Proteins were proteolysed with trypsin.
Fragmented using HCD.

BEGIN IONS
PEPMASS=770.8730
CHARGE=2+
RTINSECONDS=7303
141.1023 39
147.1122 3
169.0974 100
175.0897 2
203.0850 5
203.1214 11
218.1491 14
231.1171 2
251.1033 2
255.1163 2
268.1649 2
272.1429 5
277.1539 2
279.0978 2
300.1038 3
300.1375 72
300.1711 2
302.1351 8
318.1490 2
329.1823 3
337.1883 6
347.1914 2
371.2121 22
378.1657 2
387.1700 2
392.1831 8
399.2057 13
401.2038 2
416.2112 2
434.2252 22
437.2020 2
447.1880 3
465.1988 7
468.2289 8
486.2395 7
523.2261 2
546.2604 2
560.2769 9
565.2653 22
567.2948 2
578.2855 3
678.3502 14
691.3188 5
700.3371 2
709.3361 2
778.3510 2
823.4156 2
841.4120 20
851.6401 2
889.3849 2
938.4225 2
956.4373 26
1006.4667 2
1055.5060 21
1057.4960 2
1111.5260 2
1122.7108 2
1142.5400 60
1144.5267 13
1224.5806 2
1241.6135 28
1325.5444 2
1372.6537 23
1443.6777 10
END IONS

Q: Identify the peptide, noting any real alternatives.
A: PAMVSVDYLMSEAK - 99%

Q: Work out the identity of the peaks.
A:
* 141.1023 = a2
* 147.1122 = y1
* 169.0974 = b2
* 175.0897 = int AM-CO
* 203.0850 = int AM
* 203.1214 = int MV-CO
* 218.1491 = y2
* 231.1171 = int MV
* 251.1033 = int DY-CO
* 272.1429 = a3
* 277.1539 = int YL
* 279.0978 = int DY
* 300.1375 = b3
* 302.1351 = int SVD
* 318.1490 = int MVS
* 329.1823 = y3-H2O
* 347.1914 = y3
* 371.2121 = a4
* 378.1657 = int VDY
* 392.1831 = int DYL
* 399.2057 = b4
* 401.2038 = int VSVD
* 416.2112 = y4-H2O
* 434.2252 = y4
* 465.1988 = int SVDY
* 468.2289 = b5-H2O
* 486.2395 = b5
* 523.2261 = int DYLM
* 565.2653 = y5
* 567.2948 = b6-H2O
* 678.3502 = y6
* 700.3371 = b7
* 841.4120 = y7
* 938.4225 = y8-H2O
* 956.4373 = y8
* 1055.5060 = y9
* 1142.5400 = y10
* 1224.5806 = y11-NH3
* 1241.6135 = y11
* 1372.6537 = y12
* 1443.6777 = y13